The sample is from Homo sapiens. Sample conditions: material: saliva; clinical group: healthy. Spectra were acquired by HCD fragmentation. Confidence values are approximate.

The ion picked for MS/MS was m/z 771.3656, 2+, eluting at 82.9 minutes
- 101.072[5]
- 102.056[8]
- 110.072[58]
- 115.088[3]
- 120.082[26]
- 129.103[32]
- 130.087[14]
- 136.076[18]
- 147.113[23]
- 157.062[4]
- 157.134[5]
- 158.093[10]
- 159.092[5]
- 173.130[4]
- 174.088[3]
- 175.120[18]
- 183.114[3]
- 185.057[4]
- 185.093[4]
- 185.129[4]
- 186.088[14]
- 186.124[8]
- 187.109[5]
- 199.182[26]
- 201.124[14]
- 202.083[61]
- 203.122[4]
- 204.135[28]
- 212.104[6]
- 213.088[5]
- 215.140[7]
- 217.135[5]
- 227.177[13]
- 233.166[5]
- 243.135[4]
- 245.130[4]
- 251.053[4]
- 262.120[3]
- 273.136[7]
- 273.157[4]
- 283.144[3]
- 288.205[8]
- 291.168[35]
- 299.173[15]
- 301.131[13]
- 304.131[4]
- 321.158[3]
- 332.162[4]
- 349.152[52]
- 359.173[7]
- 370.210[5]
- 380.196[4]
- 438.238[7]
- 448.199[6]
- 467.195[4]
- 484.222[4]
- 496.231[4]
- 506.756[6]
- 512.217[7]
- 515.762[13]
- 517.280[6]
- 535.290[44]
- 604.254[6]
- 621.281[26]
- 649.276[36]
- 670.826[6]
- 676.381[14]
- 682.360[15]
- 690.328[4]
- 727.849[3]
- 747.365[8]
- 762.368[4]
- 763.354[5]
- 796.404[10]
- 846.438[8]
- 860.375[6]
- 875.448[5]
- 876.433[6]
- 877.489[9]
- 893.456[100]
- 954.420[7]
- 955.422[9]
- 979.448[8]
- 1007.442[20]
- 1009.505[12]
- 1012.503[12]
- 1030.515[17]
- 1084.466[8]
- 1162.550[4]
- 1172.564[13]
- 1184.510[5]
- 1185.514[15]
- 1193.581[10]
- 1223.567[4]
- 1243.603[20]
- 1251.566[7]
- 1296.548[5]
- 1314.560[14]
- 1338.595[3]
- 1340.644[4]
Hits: {"SNFYHPNFPFSGK": "99%"}
Mods: none
Bond coverage: 12 of 12
From protein: Alpha-2-macroglobulin-like protein 1 (A2ML1, A8K2U0)
Location: 348-360
Organism: Homo sapiens
Neutral mass: 1540.717 Da
Order taken from the database: none
Peaks accounted for: 110.072 -> imm(H), 120.082 -> imm(F), 129.103 -> y1-18, 130.087 -> y1-17, 136.076 -> imm(Y), 147.113 -> y1, 174.088 -> a2, 185.057 -> b2-17, 186.124 -> y2-18, 187.109 -> y2-17, 202.083 -> b2, 204.135 -> y2, 212.104 -> PN internal, 217.135 -> FP-28 internal, 245.130 -> FP internal, 262.120 -> NF internal, 273.136 -> YH-28 internal, 273.157 -> y3-18, 291.168 -> y3, 301.131 -> YH internal, 321.158 -> a3, 332.162 -> PFS internal, 349.152 -> b3, 359.173 -> PNF internal, 438.238 -> y4, 448.199 -> FYH internal, 484.222 -> a4, 496.231 -> HPNF internal, 506.756 -> y9-18^2, 512.217 -> b4, 515.762 -> y9^2, 517.280 -> y5-18, 535.290 -> y5, 621.281 -> a5, 649.276 -> b5, 670.826 -> y11^2, 682.360 -> y6, 690.328 -> PNFPFS internal, 727.849 -> y12^2, 762.368 -> prec-18^2, 796.404 -> y7, 860.375 -> b7, 875.448 -> y8-18, 876.433 -> y8-17, 893.456 -> y8, 979.448 -> a8, 1007.442 -> b8, 1012.503 -> y9-18, 1030.515 -> y9, 1193.581 -> y10, 1223.567 -> a10, 1251.566 -> b10, 1338.595 -> b11, 1340.644 -> y11